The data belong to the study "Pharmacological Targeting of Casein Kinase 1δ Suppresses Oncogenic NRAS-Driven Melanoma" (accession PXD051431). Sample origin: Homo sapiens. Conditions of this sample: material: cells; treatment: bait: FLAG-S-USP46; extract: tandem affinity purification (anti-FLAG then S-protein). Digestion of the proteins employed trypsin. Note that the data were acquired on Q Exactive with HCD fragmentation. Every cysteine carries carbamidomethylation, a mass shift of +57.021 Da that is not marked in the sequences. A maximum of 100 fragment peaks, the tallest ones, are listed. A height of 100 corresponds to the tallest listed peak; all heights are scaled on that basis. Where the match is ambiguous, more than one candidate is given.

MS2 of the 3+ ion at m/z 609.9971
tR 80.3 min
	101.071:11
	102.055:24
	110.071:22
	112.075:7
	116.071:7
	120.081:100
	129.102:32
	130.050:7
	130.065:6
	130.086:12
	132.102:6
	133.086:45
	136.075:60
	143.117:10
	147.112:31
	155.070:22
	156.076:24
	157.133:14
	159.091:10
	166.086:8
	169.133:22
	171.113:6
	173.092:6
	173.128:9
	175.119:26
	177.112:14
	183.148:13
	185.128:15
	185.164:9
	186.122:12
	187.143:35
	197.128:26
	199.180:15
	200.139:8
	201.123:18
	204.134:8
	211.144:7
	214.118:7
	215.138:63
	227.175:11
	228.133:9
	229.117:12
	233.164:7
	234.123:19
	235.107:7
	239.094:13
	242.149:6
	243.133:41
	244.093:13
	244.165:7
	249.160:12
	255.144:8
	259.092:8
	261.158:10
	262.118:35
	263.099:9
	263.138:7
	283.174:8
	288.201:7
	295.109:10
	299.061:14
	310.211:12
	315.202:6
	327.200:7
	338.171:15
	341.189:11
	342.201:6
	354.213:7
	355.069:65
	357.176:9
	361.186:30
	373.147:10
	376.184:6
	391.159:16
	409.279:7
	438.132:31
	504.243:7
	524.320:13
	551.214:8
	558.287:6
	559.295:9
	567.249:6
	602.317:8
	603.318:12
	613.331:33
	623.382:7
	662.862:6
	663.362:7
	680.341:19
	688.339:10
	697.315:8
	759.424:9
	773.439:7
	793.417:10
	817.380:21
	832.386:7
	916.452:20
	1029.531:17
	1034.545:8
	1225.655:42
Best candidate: IENFVPVLVEEAFHGK (near certain)
Explained intensity: 40%
Bonds covered: 12 of 15
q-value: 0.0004
Taxon: Homo sapiens
Order not fixed by the main ion series: I1-E2, P6-V7, A12-F13
Matched peaks: 102.06 (immonium E); 110.07 (immonium H); 120.08 (immonium F); 129.10 (y1-H2O); 130.09 (y1-NH3); 147.11 (y1); 186.12 (y2-H2O); 204.13 (y2); 215.14 (a2); 243.13 (b2); 310.21 (internal PVL); 341.19 (y3); 342.20 (internal LVE); 357.18 (b3); 361.19 (internal NFV); 373.15 (internal ENF-H2O); 391.16 (internal ENF); 409.28 (internal VPVL); 504.24 (b4); 559.30 (y5); 603.32 (b5); 613.33 (y11^2); 662.86 (y12^2); 663.36 (y12^2 isotope); 688.34 (y6); 793.42 (y14^2); 817.38 (y7); 916.45 (y8); 1029.53 (y9); 1225.66 (y11)